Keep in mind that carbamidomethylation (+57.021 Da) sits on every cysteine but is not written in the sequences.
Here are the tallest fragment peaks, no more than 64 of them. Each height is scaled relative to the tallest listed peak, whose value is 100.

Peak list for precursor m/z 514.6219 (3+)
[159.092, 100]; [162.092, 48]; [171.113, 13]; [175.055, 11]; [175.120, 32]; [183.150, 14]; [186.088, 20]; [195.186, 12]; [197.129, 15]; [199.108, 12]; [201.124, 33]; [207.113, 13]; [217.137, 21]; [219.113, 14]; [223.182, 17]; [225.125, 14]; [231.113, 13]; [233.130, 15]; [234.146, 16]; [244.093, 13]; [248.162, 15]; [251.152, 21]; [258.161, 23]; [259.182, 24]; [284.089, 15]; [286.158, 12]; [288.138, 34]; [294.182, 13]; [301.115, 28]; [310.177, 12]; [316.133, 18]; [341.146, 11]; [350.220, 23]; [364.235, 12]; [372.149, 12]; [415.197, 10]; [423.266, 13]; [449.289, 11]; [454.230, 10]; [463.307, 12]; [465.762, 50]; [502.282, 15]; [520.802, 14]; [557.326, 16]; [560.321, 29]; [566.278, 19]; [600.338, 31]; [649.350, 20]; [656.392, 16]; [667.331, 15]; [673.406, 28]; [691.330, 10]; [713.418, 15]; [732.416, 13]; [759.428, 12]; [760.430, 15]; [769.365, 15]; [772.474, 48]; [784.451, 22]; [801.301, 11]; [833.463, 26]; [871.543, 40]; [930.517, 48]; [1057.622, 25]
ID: AGQDIWVVIHLYK
Match confidence: high
Modified residues: none
Formula: C74H112N18O18
Theoretical neutral mass: 1540.8402 Da
Precursor error: +2.4 ppm
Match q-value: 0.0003
Organism: Bombyx mori
Neutral mass: 1540.844 Da
Order not fixed by the main ion series: A1-D4, Y12-K13
Ions assigned:
[159.092, 100] "imm W"; [162.092, 48] "unassigned"; [171.113, 13] "unassigned"; [175.055, 11] "unassigned"; [175.120, 32] "unassigned"; [183.150, 14] "unassigned"; [186.088, 20] "unassigned"; [195.186, 12] "unassigned"; [197.129, 15] "unassigned"; [199.108, 12] "unassigned"; [201.124, 33] "unassigned"; [207.113, 13] "unassigned"; [217.137, 21] "unassigned"; [219.113, 14] "unassigned"; [223.182, 17] "unassigned"; [225.125, 14] "unassigned"; [231.113, 13] "unassigned"; [233.130, 15] "unassigned"; [234.146, 16] "unassigned"; [244.093, 13] "unassigned"; [248.162, 15] "unassigned"; [251.152, 21] "unassigned"; [258.161, 23] "unassigned"; [259.182, 24] "unassigned"; [284.089, 15] "unassigned"; [286.158, 12] "unassigned"; [288.138, 34] "unassigned"; [294.182, 13] "unassigned"; [301.115, 28] "internal GQD"; [310.177, 12] "y2"; [316.133, 18] "unassigned"; [341.146, 11] "unassigned"; [350.220, 23] "internal VIH"; [364.235, 12] "internal IHL"; [372.149, 12] "b4"; [415.197, 10] "internal DIW"; [423.266, 13] "y3"; [449.289, 11] "internal VVIH"; [454.230, 10] "unassigned"; [463.307, 12] "internal VIHL"; [465.762, 50] "unassigned"; [502.282, 15] "unassigned"; [520.802, 14] "y8-NH3^2"; [557.326, 16] "unassigned"; [560.321, 29] "y4"; [566.278, 19] "unassigned"; [600.338, 31] "unassigned"; [649.350, 20] "unassigned"; [656.392, 16] "unassigned"; [667.331, 15] "unassigned"; [673.406, 28] "y5"; [691.330, 10] "unassigned"; [713.418, 15] "unassigned"; [732.416, 13] "unassigned"; [759.428, 12] "unassigned"; [760.430, 15] "unassigned"; [769.365, 15] "unassigned"; [772.474, 48] "y6"; [784.451, 22] "unassigned"; [801.301, 11] "unassigned"; [833.463, 26] "unassigned"; [871.543, 40] "y7"; [930.517, 48] "unassigned"; [1057.622, 25] "y8"

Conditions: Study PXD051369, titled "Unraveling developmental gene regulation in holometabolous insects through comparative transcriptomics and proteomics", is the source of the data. Origin (species): Bombyx mori. The sample: material: whole animal; time: pupa, day 3 post-pupation; stage: pupa. Peptides were generated by digestion with trypsin. Spectra from Orbitrap Exploris 480, fragmentation method HCD.